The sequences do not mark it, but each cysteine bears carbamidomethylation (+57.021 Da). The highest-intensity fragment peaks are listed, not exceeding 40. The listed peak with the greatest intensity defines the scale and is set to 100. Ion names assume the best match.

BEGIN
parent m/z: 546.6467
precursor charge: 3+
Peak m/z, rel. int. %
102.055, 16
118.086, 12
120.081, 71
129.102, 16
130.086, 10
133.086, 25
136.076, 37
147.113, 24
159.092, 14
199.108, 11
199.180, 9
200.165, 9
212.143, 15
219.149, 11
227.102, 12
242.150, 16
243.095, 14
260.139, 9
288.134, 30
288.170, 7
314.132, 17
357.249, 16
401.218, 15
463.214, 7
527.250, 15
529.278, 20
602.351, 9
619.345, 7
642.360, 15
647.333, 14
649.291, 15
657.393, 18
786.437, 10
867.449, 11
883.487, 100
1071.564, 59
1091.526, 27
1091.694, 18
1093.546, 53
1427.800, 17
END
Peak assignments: 883.49: y8, 288.13: b2, 147.11: y1, 529.28: b4, 657.39: y6, 314.13: int. PES, 129.10: y1-H2O, 357.25: y3, 102.06: imm(E), 527.25: int. PESVN, 642.36: b5, 401.22: b3, 159.09: imm(W), 130.09: y1-NH3, 786.44: y7, 260.14: a2
Leading candidate: TWLQLIPESVNPLK (firm, 99%)
Mods: none
Elemental formula: C77H124N18O21
Calculated monoisotopic mass: 1636.9188 Da
Precursor mass error: -0.3 ppm
Cleavages seen: 9 of 13

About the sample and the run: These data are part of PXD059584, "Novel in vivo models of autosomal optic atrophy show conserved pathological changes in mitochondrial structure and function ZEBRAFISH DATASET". Biological source: Danio rerio. Recorded for this sample: material: larval heads. The proteins were cleaved with trypsin. Instrument | Q Exactive. Fragment peaks have been charge-reduced to 1+ wherever their charge could be determined.